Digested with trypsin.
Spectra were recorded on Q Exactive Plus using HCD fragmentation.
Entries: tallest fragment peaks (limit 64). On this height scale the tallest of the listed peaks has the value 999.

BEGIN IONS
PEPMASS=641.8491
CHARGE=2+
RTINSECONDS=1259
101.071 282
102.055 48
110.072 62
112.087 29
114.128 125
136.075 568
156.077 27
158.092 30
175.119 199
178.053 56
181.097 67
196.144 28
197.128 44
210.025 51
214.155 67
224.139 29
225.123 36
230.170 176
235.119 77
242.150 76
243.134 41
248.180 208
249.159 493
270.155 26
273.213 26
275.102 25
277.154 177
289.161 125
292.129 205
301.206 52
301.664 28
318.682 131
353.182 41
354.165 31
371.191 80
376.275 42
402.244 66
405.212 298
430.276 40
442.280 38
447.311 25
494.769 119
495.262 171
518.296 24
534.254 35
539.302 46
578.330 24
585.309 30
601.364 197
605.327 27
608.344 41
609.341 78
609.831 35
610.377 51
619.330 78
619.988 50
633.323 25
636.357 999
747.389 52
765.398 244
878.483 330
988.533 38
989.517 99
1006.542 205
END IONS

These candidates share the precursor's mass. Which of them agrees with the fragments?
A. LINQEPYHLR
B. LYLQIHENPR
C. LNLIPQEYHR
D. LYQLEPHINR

D
b and y ion matches: 2 for A, 6 for B, 2 for C and 13 for D.

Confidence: near certain
Peak labels:
101.071 imm. Q
102.055 imm. E
110.072 imm. H
112.087 imm. R-NH3
136.075 imm. Y
158.092 y1-NH3
175.119 y1
214.155 int. QL-CO
225.123 int. LE-H2O
235.119 int. PH
242.150 int. QL
243.134 int. LE
249.159 a2
277.154 b2
289.161 y2
292.129 int. YQ
318.682 y5^2+
353.182 int. QLE-H2O
371.191 int. QLE
402.244 y3
405.212 b3
494.769 y8-H2O^2+
495.262 y8-NH3^2+
518.296 b4
534.254 int. YQLE
539.302 y4
585.309 y9^2+
619.330 y5-NH3
636.357 y5
747.389 y6-H2O
765.398 y6
878.483 y7
988.533 y8-H2O
989.517 y8-NH3
1006.542 y8